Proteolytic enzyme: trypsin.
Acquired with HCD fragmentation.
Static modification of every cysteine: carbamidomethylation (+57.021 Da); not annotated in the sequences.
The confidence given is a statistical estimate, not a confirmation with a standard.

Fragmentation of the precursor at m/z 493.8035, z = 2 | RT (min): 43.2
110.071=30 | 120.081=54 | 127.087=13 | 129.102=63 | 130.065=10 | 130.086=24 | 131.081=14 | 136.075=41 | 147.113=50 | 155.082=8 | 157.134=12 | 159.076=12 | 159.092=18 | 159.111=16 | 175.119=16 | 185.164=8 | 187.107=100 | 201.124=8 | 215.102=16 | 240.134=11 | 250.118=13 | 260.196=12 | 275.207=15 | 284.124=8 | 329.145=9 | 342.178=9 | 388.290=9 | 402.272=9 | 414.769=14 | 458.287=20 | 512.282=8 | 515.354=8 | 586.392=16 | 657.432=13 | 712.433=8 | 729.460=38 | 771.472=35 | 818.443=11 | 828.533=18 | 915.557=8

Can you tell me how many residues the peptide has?
Its length is 11 residues.

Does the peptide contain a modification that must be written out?
Negative.

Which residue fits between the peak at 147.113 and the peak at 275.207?
Between the peaks lies a gap of 128.094, matching lysine (K), for which the residue mass is 128.095.

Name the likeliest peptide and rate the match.
AVAAAAGSLKK
Posterior probability: 0.85
Other possibilities: IAREEIKK (0.05)

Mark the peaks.
147.113 → y1 +K
275.207 → y2 +K
388.290 → y3 +L
915.557 → y10
458.287 → y10^2
512.282 → b7
129.102 → y1-H2O
130.086 → y1-NH3
Probably mixed in: DVNAAIAAIK (2+, m/z 493.29): b2 215.102, y2 260.196, b3 329.145, y4 402.272, y5 515.354, y6 586.392, y7 657.432, y8 771.472